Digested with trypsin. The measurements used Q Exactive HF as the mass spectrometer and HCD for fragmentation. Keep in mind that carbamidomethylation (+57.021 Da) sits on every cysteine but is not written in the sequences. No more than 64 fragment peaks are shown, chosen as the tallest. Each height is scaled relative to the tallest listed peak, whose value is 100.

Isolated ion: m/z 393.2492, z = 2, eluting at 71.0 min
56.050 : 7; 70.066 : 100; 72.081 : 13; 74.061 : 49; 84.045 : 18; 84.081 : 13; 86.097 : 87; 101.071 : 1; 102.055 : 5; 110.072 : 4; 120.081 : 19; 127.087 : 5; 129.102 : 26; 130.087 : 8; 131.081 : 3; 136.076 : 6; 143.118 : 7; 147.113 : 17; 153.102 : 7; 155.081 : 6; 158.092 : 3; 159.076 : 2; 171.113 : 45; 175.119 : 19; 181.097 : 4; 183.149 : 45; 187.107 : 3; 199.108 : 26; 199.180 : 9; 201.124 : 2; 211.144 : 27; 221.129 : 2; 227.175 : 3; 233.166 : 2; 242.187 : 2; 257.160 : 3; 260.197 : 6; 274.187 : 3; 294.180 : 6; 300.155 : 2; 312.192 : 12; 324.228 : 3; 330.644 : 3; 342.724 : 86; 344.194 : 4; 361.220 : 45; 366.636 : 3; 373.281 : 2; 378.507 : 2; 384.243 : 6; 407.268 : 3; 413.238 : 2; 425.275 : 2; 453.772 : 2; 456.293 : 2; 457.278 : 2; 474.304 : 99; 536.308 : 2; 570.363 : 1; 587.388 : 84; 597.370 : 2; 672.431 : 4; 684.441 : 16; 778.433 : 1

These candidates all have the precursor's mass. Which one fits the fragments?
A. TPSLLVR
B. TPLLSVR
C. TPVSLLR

Answer B: TPLLSVR. Series b and y, matched ions: 6 for A, 10 for B and 5 for C.

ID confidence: 99%
Fragment ions:
70.066  immonium P
474.304  y4
86.097  immonium L/I
342.724  y6++
587.388  y5
74.061  a1
171.113  a2
361.220  y3
183.149  internal PL-CO
211.144  internal PL
199.108  b2
175.119  y1
684.441  y6
72.081  immonium V
312.192  b3
199.180  internal LL-CO
384.243  prec-H2O++
294.180  b3-H2O
181.097  b2-H2O
344.194  y3-NH3
274.187  y2
227.175  internal LL
158.092  y1-NH3
324.228  internal PLL
187.107  internal SV
407.268  b4-H2O
257.160  y2-NH3
456.293  y4-H2O
457.278  y4-NH3
201.124  internal LS
425.275  b4
570.363  y5-NH3